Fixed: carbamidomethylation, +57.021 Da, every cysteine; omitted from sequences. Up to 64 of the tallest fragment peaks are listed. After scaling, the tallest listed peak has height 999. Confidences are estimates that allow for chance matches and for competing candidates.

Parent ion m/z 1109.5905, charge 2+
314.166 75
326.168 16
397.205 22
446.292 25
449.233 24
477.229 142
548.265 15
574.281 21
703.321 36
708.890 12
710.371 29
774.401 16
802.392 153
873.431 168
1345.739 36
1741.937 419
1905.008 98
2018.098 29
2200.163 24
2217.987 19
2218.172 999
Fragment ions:
y4	446.292
y12	1345.739
y13++ +A	708.890
y16 +PEV	1741.937
y17 +Y	1905.008
y18 +L	2018.098
b3 +AEL	314.166
b4 +Y	477.229
b5 +P	574.281
b6 +E	703.321
b7 +V	802.392
b8 +A	873.431
a4	449.233
a7	774.401
prec	2218.172
int PEV	326.168
int PEVA	397.205
Possible peptides:
1. AELYPEVAPNTVNNFISLVK (90%)
Precursor error: -0.8 ppm; Bond coverage: 8 of 19; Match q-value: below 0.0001; Order taken from the database: A1-E2, P9-I16, S17-K20

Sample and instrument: Cleavage enzyme: trypsin.